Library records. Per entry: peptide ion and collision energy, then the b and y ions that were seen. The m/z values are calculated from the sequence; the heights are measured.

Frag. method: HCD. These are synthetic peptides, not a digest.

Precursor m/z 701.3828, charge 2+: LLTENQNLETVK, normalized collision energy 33
147.11 | 28 y1
227.18 | 67 b2
246.18 | 13 y2
328.22 | 15 b3
347.23 | 32 y3
416.23 | 1 y7^2+
457.27 | 3 b4
473.25 | 5 y8^2+
476.27 | 28 y4
588.30 | 9 y10^2+
589.36 | 18 y5
644.84 | 3 y11^2+
703.40 | 36 y6
831.46 | 23 y7
926.49 | 1 b8
945.50 | 70 y8
1074.54 | 37 y9
1175.59 | 100 y10
1288.67 | 6 y11

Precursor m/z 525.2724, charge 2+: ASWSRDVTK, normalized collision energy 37
147.11 | 88 y1
159.08 | 31 b2
248.16 | 62 y2
345.16 | 2 b3
347.23 | 24 y3
353.20 | 1 y6^2+
432.19 | 2 b4
446.24 | 38 y7^2+
452.22 | 1 b8^2+
462.26 | 5 y4
489.75 | 53 y8^2+
588.29 | 8 b5
618.36 | 9 y5
703.32 | 100 b6
705.39 | 59 y6
802.38 | 32 b7
891.47 | 41 y7
903.43 | 22 b8
978.50 | 15 y8

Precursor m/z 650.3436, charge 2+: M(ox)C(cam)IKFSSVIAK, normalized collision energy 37
147.11 | 81 y1
218.15 | 100 y2
308.07 | 74 b2
331.23 | 29 y3
421.16 | 61 b3
430.30 | 4 y4
435.70 | 3 b7^2+
440.27 | 4 y8^2+
496.81 | 2 y9^2+
517.33 | 9 y5
576.83 | 6 y10^2+
604.37 | 18 y6
696.32 | 11 b5
751.43 | 27 y7
783.35 | 6 b6
870.38 | 14 b7
879.53 | 28 y8
969.45 | 17 b8
992.61 | 11 y9
1152.64 | 2 y10

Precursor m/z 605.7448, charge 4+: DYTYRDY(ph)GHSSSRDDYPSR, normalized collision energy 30
175.12 | 6 y1
279.10 | 6 b2
359.20 | 5 y3
436.20 | 8 y11^3+
522.27 | 18 y4
536.21 | 21 y13^3+
541.75 | 9 y9^2+
585.26 | 37 y10^2+
595.23 | 5 b14^3+
626.23 | 2 b9^2+
626.59 | 4 y15^3+
633.57 | 12 b15^3+
637.29 | 2 y5
653.79 | 2 y11^2+
680.94 | 27 y16^3+
682.30 | 8 y12^2+
714.63 | 100 y17^3+
768.98 | 7 y18^3+
814.34 | 7 b6
861.33 | 2 y14^2+
1114.39 | 2 b8